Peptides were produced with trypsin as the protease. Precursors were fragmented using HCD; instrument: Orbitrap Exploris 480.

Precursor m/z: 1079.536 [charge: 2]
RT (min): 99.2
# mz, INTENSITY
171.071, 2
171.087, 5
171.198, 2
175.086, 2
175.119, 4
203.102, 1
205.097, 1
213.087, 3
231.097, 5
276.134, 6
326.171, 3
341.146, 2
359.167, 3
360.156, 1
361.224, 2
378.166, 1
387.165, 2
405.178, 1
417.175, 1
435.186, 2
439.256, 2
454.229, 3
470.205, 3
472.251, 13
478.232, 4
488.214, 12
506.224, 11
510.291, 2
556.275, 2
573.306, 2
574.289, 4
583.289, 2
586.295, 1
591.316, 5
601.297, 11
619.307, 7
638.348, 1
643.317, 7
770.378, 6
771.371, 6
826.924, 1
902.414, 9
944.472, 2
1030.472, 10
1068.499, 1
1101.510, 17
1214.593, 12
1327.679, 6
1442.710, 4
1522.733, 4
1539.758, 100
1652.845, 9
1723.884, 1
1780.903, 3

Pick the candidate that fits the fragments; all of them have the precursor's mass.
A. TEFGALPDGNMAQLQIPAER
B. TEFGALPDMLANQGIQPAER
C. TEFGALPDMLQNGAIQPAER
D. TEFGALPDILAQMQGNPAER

Best fit: D
b and y ions with a match: 15 for A, 15 for B, 15 for C and 23 for D.

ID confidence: 0.99
Peak assignments:
175.119,y1
203.102,a2
205.097,FG internal
213.087,b2-H2O
231.097,b2
276.134,FGA internal
326.171,LPD internal
360.156,b3-H2O
378.166,b3
405.178,EFGA internal
417.175,b4-H2O
435.186,b4
439.256,LPDI internal
472.251,y4
478.232,a5
488.214,b5-H2O
506.224,b5
510.291,PDILA internal
586.295,y5
591.316,a6
601.297,b6-H2O
619.307,b6
638.348,PDILAQ internal
643.317,y6
770.378,y14^2
771.371,y7
826.924,y15^2
902.414,y8
944.472,b9
1030.472,y9
1101.510,y10
1214.593,y11
1327.679,y12
1442.710,y13
1522.733,y14-NH3
1539.758,y14
1652.845,y15
1723.884,y16
1780.903,y17